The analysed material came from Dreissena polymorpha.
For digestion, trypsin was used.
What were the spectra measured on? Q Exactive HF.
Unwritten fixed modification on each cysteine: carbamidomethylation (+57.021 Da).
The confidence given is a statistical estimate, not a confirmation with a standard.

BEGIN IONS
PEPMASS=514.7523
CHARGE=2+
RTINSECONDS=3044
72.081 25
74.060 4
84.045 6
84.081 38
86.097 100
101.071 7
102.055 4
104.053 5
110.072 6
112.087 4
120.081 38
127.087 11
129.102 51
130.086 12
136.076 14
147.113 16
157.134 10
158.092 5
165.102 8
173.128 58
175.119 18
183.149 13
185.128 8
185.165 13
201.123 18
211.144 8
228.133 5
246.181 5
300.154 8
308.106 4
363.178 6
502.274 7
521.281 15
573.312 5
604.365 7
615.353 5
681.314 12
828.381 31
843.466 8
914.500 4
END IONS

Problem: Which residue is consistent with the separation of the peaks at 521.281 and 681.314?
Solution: That is a gap of 160.033, so it matches cysteine (C) with carbamidomethylation (residue mass 160.031).

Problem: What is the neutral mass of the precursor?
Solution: 1027.490 Da, i.e. (m/z − 1.00728) × 2.

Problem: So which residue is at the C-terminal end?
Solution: R, that is, arginine.

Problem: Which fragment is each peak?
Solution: 72.081 (imm V); 74.060 (a1); 84.045 (imm Q-NH3); 101.071 (imm Q); 112.087 (imm R-NH3); 120.081 (imm F); 158.092 (y1-NH3); 173.128 (a2); 175.119 (y1); 201.123 (b2); 521.281 (y4); 681.314 (y5); 828.381 (y6)

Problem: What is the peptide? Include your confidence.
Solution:
- TVFCFQAR | 99%

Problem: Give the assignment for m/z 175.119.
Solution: Ion y1 is the peak at m/z 175.119: the last residue (R), charge 1+.

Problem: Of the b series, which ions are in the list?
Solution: b2.

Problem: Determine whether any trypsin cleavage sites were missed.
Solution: No site was missed.